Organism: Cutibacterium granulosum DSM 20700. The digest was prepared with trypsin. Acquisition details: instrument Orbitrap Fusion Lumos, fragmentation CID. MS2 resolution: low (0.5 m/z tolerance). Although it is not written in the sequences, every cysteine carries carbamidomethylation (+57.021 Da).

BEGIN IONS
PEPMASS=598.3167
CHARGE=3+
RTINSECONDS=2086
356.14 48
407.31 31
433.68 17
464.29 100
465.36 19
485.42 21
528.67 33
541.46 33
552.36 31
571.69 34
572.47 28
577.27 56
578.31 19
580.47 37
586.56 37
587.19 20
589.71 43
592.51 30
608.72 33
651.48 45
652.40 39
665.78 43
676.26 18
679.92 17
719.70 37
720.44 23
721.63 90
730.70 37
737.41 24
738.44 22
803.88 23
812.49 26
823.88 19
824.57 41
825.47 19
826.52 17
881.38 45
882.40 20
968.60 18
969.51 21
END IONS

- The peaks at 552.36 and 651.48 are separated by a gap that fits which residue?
  Gap: 99.12 | Match: valine (V) | Residue mass: 99.07

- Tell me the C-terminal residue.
  Lysine [K].

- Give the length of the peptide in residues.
  It has 18 residues.

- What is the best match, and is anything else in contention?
  GKGIPVVSSSGSCIGM(ox)IK
Probability: 0.99

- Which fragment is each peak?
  [(356.14, "b4"), (407.31, "y3"), (464.29, "y4"), (465.36, "y4+i"), (485.42, "b11(2+)"), (528.67, "y10(2+) or b12(2+)"), (552.36, "b6"), (571.69, "y11(2+)"), (577.27, "y5"), (578.31, "y5+i"), (592.51, "precursor-H2O(3+)"), (608.72, "b13(2+)"), (651.48, "b7"), (665.78, "b14(2+)"), (719.70, "y14(2+)"), (720.44, "b8-H2O or y6-NH3"), (737.41, "y6"), (823.88, "b17(2+)"), (881.38, "y8"), (882.40, "y8+i"), (968.60, "y9"), (969.51, "b11")]